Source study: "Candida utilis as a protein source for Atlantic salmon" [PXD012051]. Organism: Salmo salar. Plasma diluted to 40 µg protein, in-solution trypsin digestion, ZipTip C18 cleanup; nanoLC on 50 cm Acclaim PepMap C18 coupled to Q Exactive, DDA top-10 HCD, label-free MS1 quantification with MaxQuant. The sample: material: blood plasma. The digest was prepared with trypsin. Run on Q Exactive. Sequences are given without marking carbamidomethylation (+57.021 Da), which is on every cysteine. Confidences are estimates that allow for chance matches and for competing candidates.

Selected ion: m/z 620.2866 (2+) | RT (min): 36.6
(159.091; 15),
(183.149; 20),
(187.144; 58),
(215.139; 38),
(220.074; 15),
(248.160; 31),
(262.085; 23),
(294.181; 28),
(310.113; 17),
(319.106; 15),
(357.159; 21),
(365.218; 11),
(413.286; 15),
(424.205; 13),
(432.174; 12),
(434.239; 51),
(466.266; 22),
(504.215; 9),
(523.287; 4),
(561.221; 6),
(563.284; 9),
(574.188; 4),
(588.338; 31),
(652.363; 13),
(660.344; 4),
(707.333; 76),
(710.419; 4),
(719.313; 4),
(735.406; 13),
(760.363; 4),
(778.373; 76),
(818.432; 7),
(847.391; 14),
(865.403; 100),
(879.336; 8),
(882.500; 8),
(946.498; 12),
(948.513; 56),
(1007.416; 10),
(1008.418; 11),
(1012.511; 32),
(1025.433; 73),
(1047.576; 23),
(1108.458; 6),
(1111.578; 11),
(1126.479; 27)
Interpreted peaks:
imm W	159.091
a2	187.144
b2	215.139
y2	248.160
TC internal	262.085
CSA internal	319.106
b3-H2O	357.159
y8-H2O 2+	424.205
y3	434.239
y9-H2O 2+	504.215
y4	563.284
y6	707.333
y7-H2O	760.363
y7	778.373
y8-H2O	847.391
y8	865.403
y9-H2O	1007.416
y9-H2O iso1	1008.418
y9	1025.433
y10	1126.479
Proposed peptide: ITCSASGEWTK (99%)
Molecular formula: C52H82N14O19S | Intensity explained: 64% | Measured neutral mass: 1238.559 Da | Order not fixed by the main ion series: S6-G7, T10-K11
Probably mixed in: KVGGVM[Oxidation]SVTAFK [z=2] - y2 294.181, y3 365.218, y4 466.266, y6 652.363, b10 946.498, y10 1012.511, y11 1111.578